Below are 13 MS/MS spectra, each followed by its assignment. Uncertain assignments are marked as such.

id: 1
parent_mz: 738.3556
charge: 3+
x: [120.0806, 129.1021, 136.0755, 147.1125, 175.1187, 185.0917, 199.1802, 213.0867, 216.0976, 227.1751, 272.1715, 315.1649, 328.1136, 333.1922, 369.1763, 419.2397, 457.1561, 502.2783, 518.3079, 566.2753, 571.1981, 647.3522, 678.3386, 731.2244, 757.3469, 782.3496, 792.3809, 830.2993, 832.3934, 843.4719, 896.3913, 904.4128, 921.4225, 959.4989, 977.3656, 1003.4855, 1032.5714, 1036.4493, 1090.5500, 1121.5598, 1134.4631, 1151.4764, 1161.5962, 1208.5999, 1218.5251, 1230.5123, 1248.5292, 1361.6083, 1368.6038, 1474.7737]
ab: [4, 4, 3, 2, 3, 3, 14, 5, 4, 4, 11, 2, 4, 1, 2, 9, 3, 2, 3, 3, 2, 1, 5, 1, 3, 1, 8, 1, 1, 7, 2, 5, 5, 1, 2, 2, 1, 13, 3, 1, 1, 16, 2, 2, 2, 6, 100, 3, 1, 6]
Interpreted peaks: y13++ at 792.3809, y7 at 843.4719, b9 at 904.4128, b3-H2O++ at 120.0806, y1-H2O at 129.1021, b8 at 757.3469, Imm-Y at 136.0755, y10 at 1208.5999, y1 at 147.1125, b10 at 1003.4855, y2 at 333.1922, y5 at 647.3522, y9 at 1121.5598, b13 at 1368.6038
Peptide call: KAGDQGAEFVSYDPVKGEWK selected as M+2
P(correct): 0.90
Alternative assignments: none in contention
Molecular formula: C100H147N25O32 | Observed mass: 2212.045 Da (M+2 peak)

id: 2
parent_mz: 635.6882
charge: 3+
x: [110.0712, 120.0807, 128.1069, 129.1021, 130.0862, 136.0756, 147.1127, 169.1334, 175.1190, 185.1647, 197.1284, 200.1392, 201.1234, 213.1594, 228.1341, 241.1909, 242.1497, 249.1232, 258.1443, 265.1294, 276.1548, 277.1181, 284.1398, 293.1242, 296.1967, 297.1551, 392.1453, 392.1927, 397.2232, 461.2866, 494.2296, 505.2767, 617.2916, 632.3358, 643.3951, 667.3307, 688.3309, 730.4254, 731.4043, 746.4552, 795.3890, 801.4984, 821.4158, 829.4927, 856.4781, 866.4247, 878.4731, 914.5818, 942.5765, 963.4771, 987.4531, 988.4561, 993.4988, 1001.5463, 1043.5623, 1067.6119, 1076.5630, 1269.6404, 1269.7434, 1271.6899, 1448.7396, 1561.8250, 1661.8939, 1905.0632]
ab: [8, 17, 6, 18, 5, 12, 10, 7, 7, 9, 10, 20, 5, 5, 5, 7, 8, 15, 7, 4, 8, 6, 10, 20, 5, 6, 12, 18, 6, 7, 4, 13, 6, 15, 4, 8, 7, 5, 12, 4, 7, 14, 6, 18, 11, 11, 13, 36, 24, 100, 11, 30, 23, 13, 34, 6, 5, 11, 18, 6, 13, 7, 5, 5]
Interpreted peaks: y8 at 963.4771, a8 at 914.5818, b8 at 942.5765, b2 at 293.1242, y1-H2O at 129.1021, b7 at 829.4927, b3 at 392.1927, a7 at 801.4984, b4 at 505.2767, Imm-Y at 136.0756, y7 at 866.4247, y1 at 147.1127, y5 at 667.3307, y2 at 276.1548, Imm-H at 110.0712, internal-PAQYLD at 688.3309, y2-H2O at 258.1443, y6 at 795.3890, internal-PAQ at 297.1551, y9 at 1076.5630, y1-NH3 at 130.0862, b6 at 730.4254, a2 at 265.1294
Peptide call: (+26.02)-EHVIKPVIPAQYLDEK
P(correct): 0.90
Alternative assignments: none in contention
Observed mass: 1904.043 Da

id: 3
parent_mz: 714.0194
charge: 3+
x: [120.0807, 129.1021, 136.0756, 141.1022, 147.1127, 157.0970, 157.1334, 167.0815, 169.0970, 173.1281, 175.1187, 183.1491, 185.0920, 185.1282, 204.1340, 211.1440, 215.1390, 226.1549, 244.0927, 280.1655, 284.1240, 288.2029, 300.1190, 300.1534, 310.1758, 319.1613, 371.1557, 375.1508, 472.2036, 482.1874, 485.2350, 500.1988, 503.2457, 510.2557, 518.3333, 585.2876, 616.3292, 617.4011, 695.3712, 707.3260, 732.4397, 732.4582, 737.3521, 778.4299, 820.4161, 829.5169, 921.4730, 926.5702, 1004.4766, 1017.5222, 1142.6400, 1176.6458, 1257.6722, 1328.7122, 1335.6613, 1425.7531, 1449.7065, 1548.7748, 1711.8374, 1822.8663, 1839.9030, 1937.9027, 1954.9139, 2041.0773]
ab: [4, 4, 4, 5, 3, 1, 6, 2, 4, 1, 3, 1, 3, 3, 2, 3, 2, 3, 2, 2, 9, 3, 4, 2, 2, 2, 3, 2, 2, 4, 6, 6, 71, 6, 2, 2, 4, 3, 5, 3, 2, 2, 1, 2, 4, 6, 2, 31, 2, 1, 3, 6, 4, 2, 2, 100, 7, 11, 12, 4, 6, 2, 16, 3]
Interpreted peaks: y15 at 1954.9139, y13 at 1711.8374, y12 at 1548.7748, y11 at 1449.7065, a2 at 157.1334, y14 at 1839.9030, Imm-Y at 136.0756, y14-NH3 at 1822.8663, Imm-F at 120.0807, b2 at 185.1282, y1 at 175.1187, y15-NH3 at 1937.9027, y10 at 1335.6613, b3 at 300.1534
Peptide call: ALDQYVNFTEQREELQR selected as M+1
P(correct): 0.80
Alternative assignments: other, probability 0.20
Observed mass: 2139.036 Da (M+1 peak)

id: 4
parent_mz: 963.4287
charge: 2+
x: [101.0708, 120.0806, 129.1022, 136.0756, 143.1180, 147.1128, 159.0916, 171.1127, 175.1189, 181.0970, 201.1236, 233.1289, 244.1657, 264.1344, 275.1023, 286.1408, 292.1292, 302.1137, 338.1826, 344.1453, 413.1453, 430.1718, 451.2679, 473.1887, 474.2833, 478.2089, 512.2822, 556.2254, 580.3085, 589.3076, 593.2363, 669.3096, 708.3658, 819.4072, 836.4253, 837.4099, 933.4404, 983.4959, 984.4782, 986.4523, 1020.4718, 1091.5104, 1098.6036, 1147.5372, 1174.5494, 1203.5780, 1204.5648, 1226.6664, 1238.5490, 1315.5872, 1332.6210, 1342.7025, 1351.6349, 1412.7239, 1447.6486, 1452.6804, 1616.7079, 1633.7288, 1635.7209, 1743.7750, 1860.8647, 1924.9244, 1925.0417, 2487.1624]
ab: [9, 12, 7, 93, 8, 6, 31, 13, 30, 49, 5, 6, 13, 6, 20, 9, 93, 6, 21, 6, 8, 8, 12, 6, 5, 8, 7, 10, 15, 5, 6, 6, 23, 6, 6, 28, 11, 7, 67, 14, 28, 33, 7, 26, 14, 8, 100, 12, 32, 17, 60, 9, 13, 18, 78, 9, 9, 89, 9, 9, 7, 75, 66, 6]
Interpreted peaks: y10 at 1091.5104, y11 at 1238.5490, Imm-W at 159.0916, y1 at 175.1189, y9 at 1020.4718, y11-CH4SO at 1174.5494, y12 at 1351.6349, y8 at 933.4404, b5-H2O at 556.2254, y13 at 1452.6804, b6-H2O at 669.3096, b3 at 344.1453, b4 at 473.1887, y3 at 474.2833, y4 at 589.3076
Peptide call: DDLETLM(+15.99)ASDSAADWIR selected as M+1
P(correct): 0.90
Alternative assignments: none in contention
Molecular formula: C80H125N21O32S | Observed mass: 1924.843 Da (M+1 peak)

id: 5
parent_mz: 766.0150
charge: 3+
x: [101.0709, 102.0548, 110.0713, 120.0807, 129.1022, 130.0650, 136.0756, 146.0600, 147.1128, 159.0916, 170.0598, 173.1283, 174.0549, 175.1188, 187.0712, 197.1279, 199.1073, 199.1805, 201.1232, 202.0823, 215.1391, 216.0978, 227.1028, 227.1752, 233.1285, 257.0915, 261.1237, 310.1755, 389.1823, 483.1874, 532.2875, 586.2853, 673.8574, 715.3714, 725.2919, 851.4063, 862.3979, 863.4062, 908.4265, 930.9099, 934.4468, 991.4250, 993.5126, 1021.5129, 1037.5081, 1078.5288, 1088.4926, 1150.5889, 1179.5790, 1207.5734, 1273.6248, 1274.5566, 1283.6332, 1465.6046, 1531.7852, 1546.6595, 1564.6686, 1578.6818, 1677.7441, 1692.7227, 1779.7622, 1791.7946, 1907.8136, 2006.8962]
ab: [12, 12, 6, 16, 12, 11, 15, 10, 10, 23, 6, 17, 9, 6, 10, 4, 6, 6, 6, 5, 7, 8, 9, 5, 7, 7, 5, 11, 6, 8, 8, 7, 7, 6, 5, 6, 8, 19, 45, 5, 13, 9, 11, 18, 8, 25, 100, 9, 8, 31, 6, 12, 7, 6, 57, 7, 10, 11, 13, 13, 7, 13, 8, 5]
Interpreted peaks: y7 at 908.4265, y8 at 1021.5129, b12 at 1274.5566, Imm-E at 102.0548, y1 at 175.1188, b17++ at 930.9099
Peptide call: DSGKSDEESELPIDKDDIM(+15.99)R selected as M+1
P(correct): 0.35
Alternative assignments: other, probability 0.65
Observed mass: 2295.023 Da (M+1 peak)

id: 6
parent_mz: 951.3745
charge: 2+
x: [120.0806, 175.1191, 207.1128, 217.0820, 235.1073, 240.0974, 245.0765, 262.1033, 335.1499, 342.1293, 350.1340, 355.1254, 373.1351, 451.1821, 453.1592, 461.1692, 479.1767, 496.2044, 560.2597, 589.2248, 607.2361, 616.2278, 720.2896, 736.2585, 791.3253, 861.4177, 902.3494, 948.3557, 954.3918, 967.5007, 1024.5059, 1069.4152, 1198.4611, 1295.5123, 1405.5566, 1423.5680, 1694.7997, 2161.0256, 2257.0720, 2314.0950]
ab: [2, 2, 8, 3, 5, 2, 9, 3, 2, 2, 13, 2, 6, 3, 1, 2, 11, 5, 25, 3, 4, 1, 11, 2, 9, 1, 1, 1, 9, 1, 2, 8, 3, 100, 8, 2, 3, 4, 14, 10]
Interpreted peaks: none
Peptide call: no confident match
Observed mass: 1900.734 Da

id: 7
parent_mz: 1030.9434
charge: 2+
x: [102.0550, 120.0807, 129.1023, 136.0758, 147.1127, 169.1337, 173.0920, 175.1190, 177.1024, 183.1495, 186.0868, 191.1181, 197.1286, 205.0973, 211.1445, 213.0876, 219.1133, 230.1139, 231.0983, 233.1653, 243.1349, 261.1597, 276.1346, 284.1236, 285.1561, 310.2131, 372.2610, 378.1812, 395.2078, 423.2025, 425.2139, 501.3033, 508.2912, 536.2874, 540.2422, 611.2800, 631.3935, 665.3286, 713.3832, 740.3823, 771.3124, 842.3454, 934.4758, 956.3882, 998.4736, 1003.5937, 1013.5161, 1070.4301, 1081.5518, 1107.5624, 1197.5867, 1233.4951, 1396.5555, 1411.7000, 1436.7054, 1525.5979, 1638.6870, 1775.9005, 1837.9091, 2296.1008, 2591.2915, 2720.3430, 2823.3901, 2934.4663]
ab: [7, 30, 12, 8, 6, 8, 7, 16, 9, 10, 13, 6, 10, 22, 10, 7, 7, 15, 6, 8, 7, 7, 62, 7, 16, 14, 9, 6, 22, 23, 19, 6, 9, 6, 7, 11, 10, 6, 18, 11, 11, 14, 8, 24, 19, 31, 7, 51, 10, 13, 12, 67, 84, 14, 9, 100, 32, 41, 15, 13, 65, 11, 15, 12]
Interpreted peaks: y12 at 1525.5979, y11 at 1396.5555, y10 at 1233.4951, b3 at 276.1346, y9 at 1070.4301, y13 at 1638.6870, Imm-F at 120.0807, y8 at 956.3882, b4 at 423.2025, b2 at 205.0973, a4 at 395.2078, y3 at 425.2139, y1 at 175.1190, y7 at 842.3454, internal-NA at 186.0868, y5 at 611.2800, y6 at 771.3124, a2 at 177.1024, a5 at 508.2912, Imm-Y at 136.0758, internal-FI-CO at 233.1653, y4 at 540.2422, internal-FA at 219.1133, Imm-E at 102.0550, internal-FI at 261.1597, internal-IE at 243.1349, b6 at 665.3286, internal-FA-CO at 191.1181, b5 at 536.2874
Peptide call: GFAFIEYYNNAC(+57.02)ADYSR
P(correct): 0.75
Alternative assignments: other, probability 0.25
Observed mass: 2059.872 Da

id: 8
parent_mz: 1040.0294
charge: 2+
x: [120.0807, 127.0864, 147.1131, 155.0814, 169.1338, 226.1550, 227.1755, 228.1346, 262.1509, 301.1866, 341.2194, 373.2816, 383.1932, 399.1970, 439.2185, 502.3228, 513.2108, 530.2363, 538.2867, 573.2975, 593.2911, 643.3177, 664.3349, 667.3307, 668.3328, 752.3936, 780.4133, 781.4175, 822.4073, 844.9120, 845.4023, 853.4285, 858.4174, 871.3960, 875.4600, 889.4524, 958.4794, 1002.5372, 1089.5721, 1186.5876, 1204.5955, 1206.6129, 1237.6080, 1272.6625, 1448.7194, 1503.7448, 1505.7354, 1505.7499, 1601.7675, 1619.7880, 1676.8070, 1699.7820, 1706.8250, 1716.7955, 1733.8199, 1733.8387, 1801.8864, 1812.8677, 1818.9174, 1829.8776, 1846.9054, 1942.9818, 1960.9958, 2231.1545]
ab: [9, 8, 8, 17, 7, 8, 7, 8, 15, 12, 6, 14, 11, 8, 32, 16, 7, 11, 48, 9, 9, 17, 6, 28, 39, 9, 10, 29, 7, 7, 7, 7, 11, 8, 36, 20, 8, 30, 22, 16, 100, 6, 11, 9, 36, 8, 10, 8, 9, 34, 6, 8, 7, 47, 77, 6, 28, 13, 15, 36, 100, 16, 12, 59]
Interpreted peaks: b12 at 1204.5955, b18 at 1846.9054, b17 at 1733.8199, b17-NH3 at 1716.7955, y8 at 875.4600, b14 at 1448.7194, b18-NH3 at 1829.8776, b16 at 1619.7880, b10 at 1002.5372, b11 at 1089.5721, b9 at 889.4524, b2 at 155.0814, internal-PFGNNL at 643.3177, b12-H2O at 1186.5876, b19-NH3 at 1942.9818, a18 at 1818.9174, internal-PFGNN at 530.2363, b4 at 383.1932, b17-H2O++ at 858.4174, b15 at 1505.7354, b8 at 752.3936, Imm-F at 120.0807, b6-NH3 at 593.2911, b16-H2O at 1601.7675, internal-NL at 228.1346, a3 at 226.1550, a2 at 127.0864, internal-GNNL at 399.1970, internal-LL at 227.1755, internal-NLL at 341.2194, y12++ at 664.3349
Peptide call: GPVENLAAHLSDPFGNNLLT
P(correct): 0.99
Alternative assignments: none in contention
Molecular formula: C92H143N25O30 | Observed mass: 2078.044 Da

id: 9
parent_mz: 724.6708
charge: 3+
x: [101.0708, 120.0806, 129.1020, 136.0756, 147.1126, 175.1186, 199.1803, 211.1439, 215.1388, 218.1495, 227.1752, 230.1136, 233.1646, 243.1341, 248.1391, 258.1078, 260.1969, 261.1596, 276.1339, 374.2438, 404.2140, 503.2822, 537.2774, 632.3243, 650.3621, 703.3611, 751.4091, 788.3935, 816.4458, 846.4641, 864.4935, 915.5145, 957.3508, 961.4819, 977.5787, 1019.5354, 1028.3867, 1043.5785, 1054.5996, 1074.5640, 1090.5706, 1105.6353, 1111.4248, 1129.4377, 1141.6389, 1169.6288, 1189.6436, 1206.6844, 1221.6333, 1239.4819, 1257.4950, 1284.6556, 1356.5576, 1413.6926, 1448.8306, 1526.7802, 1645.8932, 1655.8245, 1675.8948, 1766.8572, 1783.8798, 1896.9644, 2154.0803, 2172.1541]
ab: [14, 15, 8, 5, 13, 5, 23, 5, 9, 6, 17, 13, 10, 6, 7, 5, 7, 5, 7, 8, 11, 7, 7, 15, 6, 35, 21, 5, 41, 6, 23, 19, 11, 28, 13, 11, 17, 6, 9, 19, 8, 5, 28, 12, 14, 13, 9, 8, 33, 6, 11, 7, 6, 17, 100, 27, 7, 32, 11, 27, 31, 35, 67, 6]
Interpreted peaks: none
Peptide call: none found
Observed mass: 2170.991 Da

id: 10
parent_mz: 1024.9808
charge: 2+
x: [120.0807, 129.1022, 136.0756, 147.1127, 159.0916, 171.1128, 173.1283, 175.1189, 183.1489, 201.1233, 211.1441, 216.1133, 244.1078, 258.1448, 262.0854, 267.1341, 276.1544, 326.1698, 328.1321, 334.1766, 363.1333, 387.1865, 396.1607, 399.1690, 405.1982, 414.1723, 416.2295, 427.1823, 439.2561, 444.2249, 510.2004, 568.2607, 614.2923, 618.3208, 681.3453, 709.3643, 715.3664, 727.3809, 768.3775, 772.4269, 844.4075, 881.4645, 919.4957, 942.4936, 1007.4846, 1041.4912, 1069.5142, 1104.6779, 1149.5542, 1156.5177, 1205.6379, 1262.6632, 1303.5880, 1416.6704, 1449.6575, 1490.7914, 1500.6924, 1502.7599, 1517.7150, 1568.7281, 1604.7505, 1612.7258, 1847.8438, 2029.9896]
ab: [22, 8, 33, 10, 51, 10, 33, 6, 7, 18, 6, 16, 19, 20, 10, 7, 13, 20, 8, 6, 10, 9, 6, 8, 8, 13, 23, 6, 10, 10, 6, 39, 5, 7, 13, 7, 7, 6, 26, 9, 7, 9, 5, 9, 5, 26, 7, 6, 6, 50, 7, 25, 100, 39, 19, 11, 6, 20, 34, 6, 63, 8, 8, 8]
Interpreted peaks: y10 at 1303.5880, y13 at 1604.7505, Imm-W at 159.0916, y9 at 1156.5177, y11 at 1416.6704, y4 at 568.2607, y12 at 1517.7150, a2 at 173.1283, Imm-Y at 136.0756, y6 at 768.3775, y8 at 1041.4912, a4 at 416.2295, Imm-F at 120.0807, b3 at 258.1448, internal-GW at 244.1078, b2 at 201.1233, internal-GW-CO at 216.1133, y2 at 276.1544, y5 at 681.3453, y1 at 147.1127, b4 at 444.2249, internal-IG at 171.1128, y3-H2O at 387.1865, y7 at 881.4645, y3 at 405.1982, y15 at 1847.8438, y1-H2O at 129.1022, y12-NH3 at 1500.6924, b7-H2O at 727.3809, b9 at 1007.4846, b6-H2O at 614.2923
Peptide call: SIGWSTLFDC(+57.02)LSIYEEK selected as M+1
P(correct): 0.90
Alternative assignments: none in contention
Molecular formula: C93H138N20O30S | Observed mass: 2047.947 Da (M+1 peak)

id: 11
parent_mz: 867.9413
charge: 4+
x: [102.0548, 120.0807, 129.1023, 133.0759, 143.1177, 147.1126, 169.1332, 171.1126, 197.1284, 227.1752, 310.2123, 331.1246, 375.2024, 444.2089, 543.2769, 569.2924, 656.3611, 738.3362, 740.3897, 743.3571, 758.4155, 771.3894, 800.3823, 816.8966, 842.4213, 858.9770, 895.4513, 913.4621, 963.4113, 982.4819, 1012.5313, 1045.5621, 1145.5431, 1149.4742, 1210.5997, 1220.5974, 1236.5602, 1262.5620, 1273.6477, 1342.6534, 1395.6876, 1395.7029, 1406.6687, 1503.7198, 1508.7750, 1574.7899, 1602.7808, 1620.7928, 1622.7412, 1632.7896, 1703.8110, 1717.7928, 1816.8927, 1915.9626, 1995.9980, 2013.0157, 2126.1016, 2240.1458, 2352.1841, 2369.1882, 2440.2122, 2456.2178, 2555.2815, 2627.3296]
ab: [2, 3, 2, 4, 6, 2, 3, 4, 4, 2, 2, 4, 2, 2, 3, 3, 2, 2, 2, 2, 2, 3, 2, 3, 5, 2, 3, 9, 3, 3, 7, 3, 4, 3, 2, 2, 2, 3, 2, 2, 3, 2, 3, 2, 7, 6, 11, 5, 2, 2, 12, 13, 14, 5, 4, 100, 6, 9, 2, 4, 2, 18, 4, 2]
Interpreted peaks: y18 at 2013.0157, y22 at 2456.2178, y16 at 1816.8927, y15 at 1703.8110, y20 at 2240.1458, b10 at 913.4621, b11 at 1012.5313, a2 at 143.1177, y19 at 2126.1016, b9 at 842.4213, y17 at 1915.9626, internal-SEN at 331.1246, internal-PV at 197.1284, y18-NH3 at 1995.9980, b2 at 171.1126, y21 at 2369.1882, y23 at 2555.2815, y10 at 1145.5431, internal-PV-CO at 169.1332, b10-H2O at 895.4513, b6 at 543.2769, b8 at 771.3894, y5 at 569.2924, y9 at 982.4819, y14++ at 816.8966, b5 at 444.2089, internal-LPV at 310.2123, Imm-E at 102.0548, b13-H2O at 1210.5997, b14 at 1342.6534, y1 at 147.1126, y1-H2O at 129.1023, y11 at 1273.6477, b7 at 656.3611
Peptide call: AVGDTVLDAAVSENLPVLATEEKYNEAVYSTAK selected as M+1
P(correct): 0.99
Alternative assignments: none in contention
Molecular formula: C152H243N37O55 | Observed mass: 3467.736 Da (M+1 peak)

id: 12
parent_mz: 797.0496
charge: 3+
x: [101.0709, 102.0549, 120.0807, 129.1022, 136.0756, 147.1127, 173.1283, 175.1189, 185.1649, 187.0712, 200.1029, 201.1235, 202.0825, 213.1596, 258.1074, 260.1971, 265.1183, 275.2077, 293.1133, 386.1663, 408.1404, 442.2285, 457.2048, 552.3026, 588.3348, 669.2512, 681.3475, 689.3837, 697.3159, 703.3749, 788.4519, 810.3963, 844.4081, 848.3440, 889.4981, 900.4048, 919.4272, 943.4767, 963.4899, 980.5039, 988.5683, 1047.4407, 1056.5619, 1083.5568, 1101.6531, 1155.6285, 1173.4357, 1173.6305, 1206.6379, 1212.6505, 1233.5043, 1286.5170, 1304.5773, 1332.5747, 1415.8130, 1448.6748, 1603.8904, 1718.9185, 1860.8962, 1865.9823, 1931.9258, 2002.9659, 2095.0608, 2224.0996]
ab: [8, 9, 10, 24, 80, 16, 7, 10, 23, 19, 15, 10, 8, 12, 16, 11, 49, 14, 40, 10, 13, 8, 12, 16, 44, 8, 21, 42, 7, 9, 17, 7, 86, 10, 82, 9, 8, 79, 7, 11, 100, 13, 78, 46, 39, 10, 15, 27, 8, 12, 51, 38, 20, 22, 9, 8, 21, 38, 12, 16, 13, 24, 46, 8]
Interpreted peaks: y6 at 844.4081, Imm-Y at 136.0756, y7 at 943.4767, y8 at 1056.5619, b12 at 1233.5043, y1-H2O at 129.1022, y17 at 2002.9659, b13 at 1332.5747, y5 at 681.3475, a13 at 1304.5773, b2 at 187.0712, y1 at 147.1127, y4 at 552.3026, b3 at 258.1074, y16 at 1931.9258, b10 at 1047.4407, y10 at 1212.6505, y15 at 1860.8962, b5 at 457.2048, y2 at 260.1971, b4 at 386.1663, y9 at 1155.6285, Imm-E at 102.0549, b9 at 900.4048, Imm-Q at 101.0709
Peptide call: ADAQAAKDEM(+15.99)EGVIVYEYELK selected as M+1
P(correct): 0.99
Alternative assignments: none in contention
Molecular formula: C104H162N24O38S | Observed mass: 2388.127 Da (M+1 peak)

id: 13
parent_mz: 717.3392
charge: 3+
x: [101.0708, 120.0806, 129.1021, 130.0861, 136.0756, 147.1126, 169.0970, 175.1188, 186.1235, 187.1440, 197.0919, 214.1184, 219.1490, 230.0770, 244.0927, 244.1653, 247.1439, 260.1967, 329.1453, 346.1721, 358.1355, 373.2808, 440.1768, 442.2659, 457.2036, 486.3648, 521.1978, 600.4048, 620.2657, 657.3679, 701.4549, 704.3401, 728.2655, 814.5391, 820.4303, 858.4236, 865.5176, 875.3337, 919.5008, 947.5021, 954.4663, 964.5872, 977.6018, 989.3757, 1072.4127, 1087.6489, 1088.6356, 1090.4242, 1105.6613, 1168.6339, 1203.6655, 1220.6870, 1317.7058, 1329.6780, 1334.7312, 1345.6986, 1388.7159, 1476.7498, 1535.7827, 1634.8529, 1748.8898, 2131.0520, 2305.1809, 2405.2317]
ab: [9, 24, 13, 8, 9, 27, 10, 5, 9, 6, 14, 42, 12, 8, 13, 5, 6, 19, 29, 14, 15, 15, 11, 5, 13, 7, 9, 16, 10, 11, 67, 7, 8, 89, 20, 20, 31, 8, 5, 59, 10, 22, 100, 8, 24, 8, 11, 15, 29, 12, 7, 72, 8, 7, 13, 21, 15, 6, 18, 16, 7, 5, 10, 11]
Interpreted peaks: y8 at 947.5021, y1 at 147.1126, Imm-F at 120.0806, b9-H2O at 1072.4127, b9 at 1090.4242, y1-H2O at 129.1021, b8 at 989.3757, y1-NH3 at 130.0861, b7 at 875.3337, b6 at 728.2655, y2 at 244.1653
Peptide call: C(+57.02)HESVDFNTLPFLSC(+57.02)VPK
P(correct): 0.90
Alternative assignments: none in contention
Molecular formula: C95H144N24O29S2 | Observed mass: 2148.996 Da

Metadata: Sample origin: Nicotiana benthamiana. Peptides were generated by digestion with trypsin. Fragment m/z values are singly charged equivalents where a charge could be assigned, and as recorded otherwise.